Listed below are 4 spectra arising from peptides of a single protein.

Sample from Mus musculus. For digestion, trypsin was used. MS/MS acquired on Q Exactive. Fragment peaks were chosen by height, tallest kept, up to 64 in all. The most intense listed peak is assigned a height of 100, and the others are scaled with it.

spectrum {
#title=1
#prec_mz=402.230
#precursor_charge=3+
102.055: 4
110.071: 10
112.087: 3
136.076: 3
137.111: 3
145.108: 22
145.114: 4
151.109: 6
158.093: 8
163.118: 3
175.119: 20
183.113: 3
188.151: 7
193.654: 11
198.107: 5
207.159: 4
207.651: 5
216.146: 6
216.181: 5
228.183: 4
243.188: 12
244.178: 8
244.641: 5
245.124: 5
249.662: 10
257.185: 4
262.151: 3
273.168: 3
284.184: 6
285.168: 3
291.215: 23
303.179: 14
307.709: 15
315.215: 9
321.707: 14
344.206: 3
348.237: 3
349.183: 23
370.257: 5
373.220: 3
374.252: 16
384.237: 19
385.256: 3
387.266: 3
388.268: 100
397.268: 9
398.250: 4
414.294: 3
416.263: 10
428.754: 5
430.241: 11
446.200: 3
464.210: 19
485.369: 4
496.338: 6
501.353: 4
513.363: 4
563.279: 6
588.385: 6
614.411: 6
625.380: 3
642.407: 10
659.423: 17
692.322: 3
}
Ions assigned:
| m/z | ion |
|---|---|
| 102.06 | imm. E |
| 112.09 | imm. R-NH3 |
| 145.11 | intact tag |
| 151.11 | b1++ |
| 158.09 | y1-NH3+ |
| 175.12 | y1+ |
| 207.65 | b2++ |
| 245.12 | y2-NH3+ |
| 257.19 | b3++ |
| 262.15 | y2+ |
| 321.71 | b4++ |
| 349.18 | y3+ |
| 397.27 | b2-NH3+ |
| 414.29 | b2+ |
| 428.75 | b6++ |
| 446.20 | y4-H2O+ |
| 464.21 | y4+ |
| 485.37 | a3+ |
| 496.34 | b3-NH3+ |
| 513.36 | b3+ |
| 563.28 | y5+ |
| 614.41 | a4+ |
| 625.38 | b4-NH3+ |
| 642.41 | b4+ |
| 692.32 | y6+ |
Proposed peptides:
1. (itraq4)-RLVEVDSSR (99%)

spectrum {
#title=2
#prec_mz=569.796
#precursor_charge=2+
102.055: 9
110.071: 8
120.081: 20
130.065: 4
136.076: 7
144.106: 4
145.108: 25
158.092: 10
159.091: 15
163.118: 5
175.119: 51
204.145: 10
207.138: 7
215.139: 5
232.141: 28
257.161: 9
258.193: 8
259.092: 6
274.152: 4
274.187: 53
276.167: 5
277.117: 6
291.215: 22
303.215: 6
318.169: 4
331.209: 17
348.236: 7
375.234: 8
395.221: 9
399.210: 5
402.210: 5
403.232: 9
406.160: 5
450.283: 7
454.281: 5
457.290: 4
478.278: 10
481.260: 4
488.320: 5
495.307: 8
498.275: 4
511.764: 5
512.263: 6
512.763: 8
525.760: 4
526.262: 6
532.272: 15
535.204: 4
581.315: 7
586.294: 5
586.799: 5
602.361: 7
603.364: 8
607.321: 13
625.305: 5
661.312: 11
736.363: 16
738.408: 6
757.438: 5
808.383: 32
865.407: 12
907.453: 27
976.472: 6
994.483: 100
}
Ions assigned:
| m/z | ion |
|---|---|
| 102.06 | imm. E |
| 120.08 | imm. F |
| 145.11 | intact tag |
| 158.09 | y1-NH3+ |
| 175.12 | y1+ |
| 204.15 | a1+ |
| 232.14 | b1+ |
| 257.16 | y2-NH3+ |
| 259.09 | int EE |
| 274.19 | y2+ |
| 277.12 | int FE |
| 303.22 | a2+ |
| 331.21 | b2+ |
| 403.23 | y3+ |
| 406.16 | int FEE |
| 450.28 | a3+ |
| 478.28 | b3+ |
| 532.27 | y4+ |
| 535.20 | int FEEE |
| 607.32 | b4+ |
| 661.31 | y5+ |
| 736.36 | b5+ |
| 808.38 | y6+ |
| 865.41 | b6+ |
| 907.45 | y7+ |
Proposed peptides:
1. (itraq4)-SVFEEEVR (99%)

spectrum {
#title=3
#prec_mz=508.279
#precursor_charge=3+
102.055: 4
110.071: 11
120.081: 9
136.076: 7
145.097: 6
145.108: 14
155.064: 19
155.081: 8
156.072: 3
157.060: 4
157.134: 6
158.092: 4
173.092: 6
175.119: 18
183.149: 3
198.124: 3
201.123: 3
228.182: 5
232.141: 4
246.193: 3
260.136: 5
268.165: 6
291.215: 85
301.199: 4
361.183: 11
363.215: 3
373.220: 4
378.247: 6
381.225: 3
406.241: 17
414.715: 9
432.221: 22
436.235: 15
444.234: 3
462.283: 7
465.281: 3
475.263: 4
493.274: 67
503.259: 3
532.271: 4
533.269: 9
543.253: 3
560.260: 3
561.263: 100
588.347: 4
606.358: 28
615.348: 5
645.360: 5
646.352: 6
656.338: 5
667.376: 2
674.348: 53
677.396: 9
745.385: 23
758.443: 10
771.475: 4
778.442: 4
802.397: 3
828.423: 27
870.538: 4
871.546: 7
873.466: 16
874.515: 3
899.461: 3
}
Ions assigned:
| m/z | ion |
|---|---|
| 102.06 | imm. E |
| 145.10 | int AT-CO |
| 145.11 | intact tag |
| 155.08 | int AT-H2O |
| 173.09 | int AT |
| 201.12 | int LS |
| 232.14 | b1+ |
| 291.22 | y1+ |
| 361.18 | b2+ |
| 406.24 | y2+ |
| 432.22 | b3+ |
| 475.26 | y3-H2O+ |
| 493.27 | y3+ |
| 533.27 | a4+ |
| 543.25 | b4-H2O+ |
| 561.26 | b4+ |
| 588.35 | y4-H2O+ |
| 606.36 | y4+ |
| 646.35 | y11++ |
| 656.34 | b5-H2O+ |
| 674.35 | b5+ |
| 677.40 | y5+ |
| 745.39 | b6+ |
| 778.44 | y6+ |
| 828.42 | b7-H2O+ |
| 899.46 | b8-H2O+ |
Proposed peptides:
1. (itraq4)-SEAELATALSDK(itraq4) (99%)

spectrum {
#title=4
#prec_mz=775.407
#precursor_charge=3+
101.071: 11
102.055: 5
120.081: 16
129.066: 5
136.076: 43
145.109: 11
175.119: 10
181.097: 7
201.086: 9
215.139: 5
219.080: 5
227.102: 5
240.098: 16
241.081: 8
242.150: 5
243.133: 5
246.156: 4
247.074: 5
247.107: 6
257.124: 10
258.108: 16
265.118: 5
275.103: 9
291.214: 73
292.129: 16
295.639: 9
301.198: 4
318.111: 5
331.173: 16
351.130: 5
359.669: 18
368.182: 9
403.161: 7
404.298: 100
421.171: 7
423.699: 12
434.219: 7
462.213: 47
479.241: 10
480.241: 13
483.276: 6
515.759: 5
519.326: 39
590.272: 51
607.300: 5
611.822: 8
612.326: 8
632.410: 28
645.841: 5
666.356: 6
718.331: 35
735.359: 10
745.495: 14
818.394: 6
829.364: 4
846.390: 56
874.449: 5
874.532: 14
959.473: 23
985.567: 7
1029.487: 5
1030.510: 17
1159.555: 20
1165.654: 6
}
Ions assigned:
| m/z | ion |
|---|---|
| 101.07 | imm. Q |
| 102.06 | imm. E |
| 136.08 | imm. Y |
| 145.11 | intact tag |
| 201.09 | int AE |
| 215.14 | int EL-CO |
| 240.10 | int QE-H2O |
| 242.15 | int QL |
| 243.13 | int EL |
| 257.12 | int QQ |
| 258.11 | int QE |
| 291.21 | y1+ |
| 292.13 | int YQ |
| 331.17 | b2+ |
| 403.16 | int EYQ-H2O |
| 404.30 | y2+ |
| 421.17 | int EYQ |
| 434.22 | a3+ |
| 462.21 | b3+ |
| 519.33 | y3+ |
| 590.27 | b4+ |
| 632.41 | y4+ |
| 718.33 | b5+ |
| 745.50 | y5+ |
| 818.39 | a6+ |
| 829.36 | b6-NH3+ |
| 846.39 | b6+ |
| 874.53 | y6+ |
| 959.47 | b7+ |
| 985.57 | y7-NH3+ |
| 1030.51 | b8+ |
| 1159.56 | b9+ |
| 1165.65 | y8+ |
Proposed peptides:
1. (itraq4)-DAMQQQLAEYQELLDIK(itraq4) (99%)

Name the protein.
Lamin-B2 (Lmnb2, P21619).

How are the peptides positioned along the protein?
SEAELATALSDK (137-148), SVFEEEVR (202-209), RLVEVDSSR (218-226), DAMQQQLAEYQELLDIK (343-359).

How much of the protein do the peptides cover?
They cover 8% of the protein, 46 of its 596 residues.